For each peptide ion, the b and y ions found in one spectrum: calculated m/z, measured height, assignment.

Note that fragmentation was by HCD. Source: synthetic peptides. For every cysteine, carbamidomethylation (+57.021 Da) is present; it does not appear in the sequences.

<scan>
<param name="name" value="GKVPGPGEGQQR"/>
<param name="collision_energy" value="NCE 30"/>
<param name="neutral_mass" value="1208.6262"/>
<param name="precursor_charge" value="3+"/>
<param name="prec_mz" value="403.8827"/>
<MZ>175.119 186.124 244.632 268.663 285.192 297.174 303.178 309.154 361.695 382.245 386.191 414.702 431.236 439.266 463.228 488.258 512.762 593.341 617.300 674.322 722.383 771.374 828.396</MZ>
<abundance>21 37 1 4 31 2 17 11 3 9 42 9 14 62 30 100 2 7 41 99 2 11 19</abundance>
<ann>"y1" "b2" "y4(2+)" "b6(2+)" "b3" "b7(2+)" "y2" "y5(2+)" "b8(2+)" "b4" "y7(2+)" "y8(2+)" "y3" "b5" "y9(2+)" "y4" "y10(2+)" "b7" "y5" "y6" "b8" "y7" "y8"</ann>
</scan>

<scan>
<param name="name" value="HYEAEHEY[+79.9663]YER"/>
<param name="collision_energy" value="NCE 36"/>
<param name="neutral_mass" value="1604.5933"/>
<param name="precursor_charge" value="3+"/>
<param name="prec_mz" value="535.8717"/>
<MZ>175.119 301.130 304.162 384.159 430.172 448.680 467.225 488.682 501.209 553.203 570.195 588.721 630.252 651.727 653.243 710.255 716.248 734.774 767.311 839.297 976.356 1105.399 1176.436</MZ>
<abundance>64 67 13 40 13 27 23 100 24 9 26 34 77 4 21 76 4 43 4 98 37 4 16</abundance>
<ann>"y1" "b2" "y2" "b6(2+)" "b3" "b7(2+)" "y3" "y6(2+)" "b4" "y7(2+)" "b8(2+)" "y8(2+)" "b5" "b9(2+)" "y9(2+)" "y4" "b10(2+)" "y10(2+)" "b6" "y5" "y6" "y7" "y8"</ann>
</scan>

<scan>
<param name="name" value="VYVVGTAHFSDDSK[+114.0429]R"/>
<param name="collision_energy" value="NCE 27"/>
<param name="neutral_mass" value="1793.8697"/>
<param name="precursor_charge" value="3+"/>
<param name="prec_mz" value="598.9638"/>
<MZ>175.119 263.139 362.207 461.276 504.289 553.255 588.773 619.316 639.297 667.808 717.342 734.343 766.876 821.375 848.408 968.443 1105.502 1176.539</MZ>
<abundance>1 31 11 1 3 7 3 2 3 42 64 2 100 7 24 6 5 1</abundance>
<ann>"y1" "b2" "b3" "b4" "y3" "y8(2+)" "y9(2+)" "y4" "y10(2+)" "y11(2+)" "y12(2+)" "y5" "y13(2+)" "y6" "y14(2+)" "y7" "y8" "y9"</ann>
</scan>

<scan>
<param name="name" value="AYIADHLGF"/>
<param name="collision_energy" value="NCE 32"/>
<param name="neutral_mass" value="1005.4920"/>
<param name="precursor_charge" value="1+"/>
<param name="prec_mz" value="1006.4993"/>
<MZ>235.108 348.192 419.229 473.251 534.256 588.278 659.315 671.315 772.399 784.399 841.420</MZ>
<abundance>20 22 4 32 14 14 13 100 5 42 15</abundance>
<ann>"b2" "b3" "b4" "y4" "b5" "y5" "y6" "b6" "y7" "b7" "b8"</ann>
</scan>

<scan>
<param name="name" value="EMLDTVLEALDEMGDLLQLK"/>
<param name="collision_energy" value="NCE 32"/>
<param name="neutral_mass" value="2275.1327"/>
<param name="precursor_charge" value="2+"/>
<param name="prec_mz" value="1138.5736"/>
<MZ>147.113 260.197 261.090 374.174 388.255 489.201 501.340 590.249 614.424 689.317 729.451 786.472 802.401 917.512 931.444 1002.481 1046.555 1161.582 1274.666 1345.703 1474.746 1587.830</MZ>
<abundance>20 47 61 20 54 31 55 32 66 49 15 78 28 50 19 24 35 100 83 96 48 61</abundance>
<ann>"y1" "y2" "b2" "b3" "y3" "b4" "y4" "b5" "y5" "b6" "y6" "y7" "b7" "y8" "b8" "b9" "y9" "y10" "y11" "y12" "y13" "y14"</ann>
</scan>

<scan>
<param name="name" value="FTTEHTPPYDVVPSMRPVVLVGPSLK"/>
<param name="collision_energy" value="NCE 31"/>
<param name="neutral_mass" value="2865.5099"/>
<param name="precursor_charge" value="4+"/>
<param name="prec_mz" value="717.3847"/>
<MZ>147.113 249.123 260.197 444.282 493.962 501.303 595.262 600.372 616.273 644.796 648.397 691.913 713.456 740.439 789.974 839.508 897.021 978.553 1008.645 1074.489 1075.606 1189.516 1288.584 1387.653</MZ>
<abundance>3 4 2 4 8 11 13 4 2 4 1 6 2 100 9 4 5 2 3 1 1 14 8 2</abundance>
<ann>"y1" "b2" "y2" "y4" "y14(3+)" "y5" "b10(2+)" "y6" "b5" "b11(2+)" "y12(2+)" "y13(2+)" "y7" "y14(2+)" "y15(2+)" "y16(2+)" "y17(2+)" "y18(2+)" "y10" "b9" "y20(2+)" "b10" "b11" "b12"</ann>
</scan>

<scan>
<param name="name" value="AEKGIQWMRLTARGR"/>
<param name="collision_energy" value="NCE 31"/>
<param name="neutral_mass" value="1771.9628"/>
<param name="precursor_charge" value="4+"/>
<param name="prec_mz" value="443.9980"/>
<MZ>175.119 201.087 382.882 386.203 425.568 463.263 482.270 524.968 567.982 573.819 637.849 694.391 722.901</MZ>
<abundance>3 8 2 1 8 8 100 63 8 3 5 1 9</abundance>
<ann>"y1" "b2" "y9(3+)" "b4" "y10(3+)" "y11(3+)" "y12(3+)" "y13(3+)" "y14(3+)" "y9(2+)" "y10(2+)" "y11(2+)" "y12(2+)"</ann>
</scan>

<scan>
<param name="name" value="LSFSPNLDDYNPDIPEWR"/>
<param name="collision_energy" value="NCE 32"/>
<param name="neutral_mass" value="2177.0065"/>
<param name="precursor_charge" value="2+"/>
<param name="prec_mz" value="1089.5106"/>
<MZ>175.119 201.123 348.192 361.198 435.224 490.241 587.294 646.320 700.378 759.404 815.405 872.402 874.430 912.457 989.457 1026.500 1189.564 1266.564 1304.591 1419.618 1532.702 1646.745 1743.797</MZ>
<abundance>7 7 2 25 4 2 100 2 41 2 3 4 1 46 1 14 12 1 10 15 5 3 11</abundance>
<ann>"y1" "b2" "b3" "y2" "b4" "y3" "y4" "b6" "y5" "b7" "y6" "y14(2+)" "b8" "y7" "b9" "y8" "y9" "b11" "y10" "y11" "y12" "y13" "y14"</ann>
</scan>

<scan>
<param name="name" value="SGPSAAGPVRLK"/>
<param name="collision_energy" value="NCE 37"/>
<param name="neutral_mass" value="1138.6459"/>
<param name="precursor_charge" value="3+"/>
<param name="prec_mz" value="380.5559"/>
<MZ>145.061 147.113 242.114 260.197 306.713 335.224 370.742 400.183 406.261 416.298 449.777 515.366 612.419 669.441 740.478 811.515 898.547</MZ>
<abundance>28 9 10 5 45 45 22 2 6 22 6 35 58 100 67 22 31</abundance>
<ann>"b2" "y1" "b3" "y2" "y5(2+)" "y6(2+)" "y7(2+)" "b5" "y8(2+)" "y3" "y9(2+)" "y4" "y5" "y6" "y7" "y8" "y9"</ann>
</scan>

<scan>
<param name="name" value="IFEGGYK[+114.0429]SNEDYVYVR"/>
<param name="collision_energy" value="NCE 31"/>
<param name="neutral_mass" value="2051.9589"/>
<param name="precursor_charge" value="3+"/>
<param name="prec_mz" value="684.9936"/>
<MZ>175.119 261.160 274.187 390.202 437.251 504.245 536.319 693.836 699.382 775.368 803.878 814.409 832.389 896.910 943.452 970.445 1057.495 1144.527 1386.665</MZ>
<abundance>25 68 19 6 90 4 49 28 65 25 10 54 33 21 34 19 45 100 16</abundance>
<ann>"y1" "b2" "y2" "b3" "y3" "b5" "y4" "y10(2+)" "y5" "y11(2+)" "y12(2+)" "y6" "y13(2+)" "y14(2+)" "y7" "y15(2+)" "y8" "y9" "y10"</ann>
</scan>

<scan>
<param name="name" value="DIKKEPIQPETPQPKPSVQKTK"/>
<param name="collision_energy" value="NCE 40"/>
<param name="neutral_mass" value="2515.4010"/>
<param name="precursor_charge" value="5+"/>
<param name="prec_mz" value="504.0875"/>
<MZ>147.113 229.118 248.160 356.205 357.213 376.255 394.237 412.747 413.247 458.285 476.777 485.308 504.314 506.811 522.295 525.303 589.824 603.382 614.351 619.367 640.348 669.891 690.414 711.404 734.412 787.467 824.488 915.562 952.546 1012.615</MZ>
<abundance>39 14 35 5 5 23 20 5 9 5 9 7 15 12 9 4 11 8 24 16 12 9 15 5 8 100 7 7 14 27</abundance>
<ann>"y1" "b2" "y2" "b6(2+)" "b3" "y3" "y7(2+)" "b7(2+)" "y11(3+)" "y8(2+)" "b8(2+)" "b4" "y4" "y9(2+)" "y14(3+)" "b9(2+)" "b10(2+)" "y5" "b5" "y11(2+)" "b11(2+)" "y12(2+)" "y6" "b6" "y13(2+)" "y7" "b7" "y8" "b8" "y9"</ann>
</scan>

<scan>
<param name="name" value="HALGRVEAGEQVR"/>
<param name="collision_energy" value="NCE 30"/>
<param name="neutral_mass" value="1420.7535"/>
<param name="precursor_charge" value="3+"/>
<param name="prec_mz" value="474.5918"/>
<MZ>175.119 209.103 268.159 322.187 382.214 402.246 510.765 550.794 574.794 588.310 607.336 642.855 659.347 788.390 887.458</MZ>
<abundance>7 22 3 3 3 3 4 11 6 5 72 100 7 3 3</abundance>
<ann>"y1" "b2" "b5(2+)" "b3" "b7(2+)" "y3" "b10(2+)" "y10(2+)" "b11(2+)" "y5" "y11(2+)" "y12(2+)" "y6" "y7" "y8"</ann>
</scan>